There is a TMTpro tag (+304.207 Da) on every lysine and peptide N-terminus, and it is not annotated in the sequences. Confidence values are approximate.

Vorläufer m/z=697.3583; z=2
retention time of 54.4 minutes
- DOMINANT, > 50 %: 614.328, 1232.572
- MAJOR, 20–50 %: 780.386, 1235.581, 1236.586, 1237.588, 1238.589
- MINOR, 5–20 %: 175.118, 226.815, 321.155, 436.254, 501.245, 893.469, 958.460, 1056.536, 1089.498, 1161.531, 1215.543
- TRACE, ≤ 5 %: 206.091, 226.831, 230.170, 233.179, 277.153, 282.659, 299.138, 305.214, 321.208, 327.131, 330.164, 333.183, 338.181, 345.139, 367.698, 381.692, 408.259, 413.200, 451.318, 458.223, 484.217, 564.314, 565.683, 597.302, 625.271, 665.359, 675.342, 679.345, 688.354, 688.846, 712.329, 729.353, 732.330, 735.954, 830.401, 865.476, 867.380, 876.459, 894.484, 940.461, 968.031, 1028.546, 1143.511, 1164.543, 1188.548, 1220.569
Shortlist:
1) MQTDIYYR, near certain
Chemical formula: C56[13C]7H97N13[15N]2O18S | Calculated monoisotopic mass: 1392.7032 Da | Error: -0.8 ppm | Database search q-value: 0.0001
Matched peaks:
- y1, 175.118
- int IY, 277.153
- int YY-CO, 299.138
- intact tag, 305.214
- y2-NH3, 321.155
- int YY, 327.131
- int TDI, 330.164
- y2, 338.181
- int QTD, 345.139
- a1, 408.259
- b1, 436.254
- int QTDI, 458.223
- y3-NH3, 484.217
- y3, 501.245
- b2, 564.314
- y4-NH3, 597.302
- y4, 614.328
- b3, 665.359
- prec-H2O++, 688.354
- prec-NH3++, 688.846
- y5-NH3, 712.329
- y5, 729.353
- b4, 780.386
- y6, 830.401
- a5, 865.476
- b5, 893.469
- y7, 958.460
- b6, 1056.536

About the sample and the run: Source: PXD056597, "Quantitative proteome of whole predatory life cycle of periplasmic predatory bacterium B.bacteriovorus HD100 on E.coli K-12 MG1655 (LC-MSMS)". The analysed material came from Bdellovibrio bacteriovorus HD100. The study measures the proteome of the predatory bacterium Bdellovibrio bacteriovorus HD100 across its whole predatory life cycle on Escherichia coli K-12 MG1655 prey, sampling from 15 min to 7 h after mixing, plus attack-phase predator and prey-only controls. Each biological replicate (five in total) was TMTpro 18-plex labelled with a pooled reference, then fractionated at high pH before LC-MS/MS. Digestion: trypsin. Acquisition instrument: Orbitrap Fusion Lumos.